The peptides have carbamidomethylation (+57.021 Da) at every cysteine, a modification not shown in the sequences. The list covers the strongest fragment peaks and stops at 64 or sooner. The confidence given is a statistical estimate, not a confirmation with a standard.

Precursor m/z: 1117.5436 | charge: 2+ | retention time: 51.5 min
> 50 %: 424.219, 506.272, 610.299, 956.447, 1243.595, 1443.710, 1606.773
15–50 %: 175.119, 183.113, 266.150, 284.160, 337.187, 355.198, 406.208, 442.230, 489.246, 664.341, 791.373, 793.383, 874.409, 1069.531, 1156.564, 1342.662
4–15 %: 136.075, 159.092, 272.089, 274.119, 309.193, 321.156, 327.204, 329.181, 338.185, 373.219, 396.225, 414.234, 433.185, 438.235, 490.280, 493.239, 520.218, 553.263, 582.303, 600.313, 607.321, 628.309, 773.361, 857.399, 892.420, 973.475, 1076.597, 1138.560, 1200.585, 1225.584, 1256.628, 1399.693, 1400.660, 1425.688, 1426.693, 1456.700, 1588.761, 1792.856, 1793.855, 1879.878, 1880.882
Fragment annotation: 175.119 y(1) +R, 338.185 y(2) +Y, 506.272 y(4) +PA, 607.321 y(5) +T, 664.341 y(6) +G, 793.383 y(7) +E, 956.447 y(8) +Y, 1069.531 y(9) +I, 1156.564 y(10) +S, 1243.595 y(11) +S, 1342.662 y(12) +V, 1443.710 y(13) +T, 1606.773 y(14) +Y, 1792.856 y(15) +W, 1879.878 y(16) +S, 183.113 b(2) +(+26)-VG, 284.160 b(3) +T, 355.198 b(4) +A, 442.230 b(5) +S, 628.309 b(6) +W, 791.373 b(7) +Y, 892.420 b(8) +T, 321.156 y(2)-NH3, 489.246 y(4)-NH3, 1138.560 y(10)-H2O, 1225.584 y(11)-H2O, 1425.688 y(13)-H2O, 1426.693 y(13)-NH3, 1588.761 y(14)-H2O, 266.150 b(3)-H2O, 337.187 b(4)-H2O, 424.219 b(5)-H2O, 610.299 b(6)-H2O, 773.361 b(7)-H2O, 874.409 b(8)-H2O, 973.475 b(9)-H2O, 327.204 a(4), 414.234 a(5), 600.313 a(6), 274.119 internal SW, 136.075 imm Y, 159.092 imm W, 1793.855 y(15) 13C, 1880.882 y(16) 13C
First choice: (+26)-VGTASWYTVSSIYEGTPAYR
Probability correct: 0.85
Mods: an acetaldehyde adduct on the N-terminus
Matched intensity: 89%
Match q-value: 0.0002
Residues the ladder does not order: V1-G2, P17-A18

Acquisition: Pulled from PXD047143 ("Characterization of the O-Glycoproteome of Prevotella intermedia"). Sampled organism(s): Prevotella intermedia ATCC 25611 = DSM 20706. The sample: strain: ATCC 25611. Enzymatic digestion was performed using trypsin. Data acquired on Orbitrap Fusion Lumos.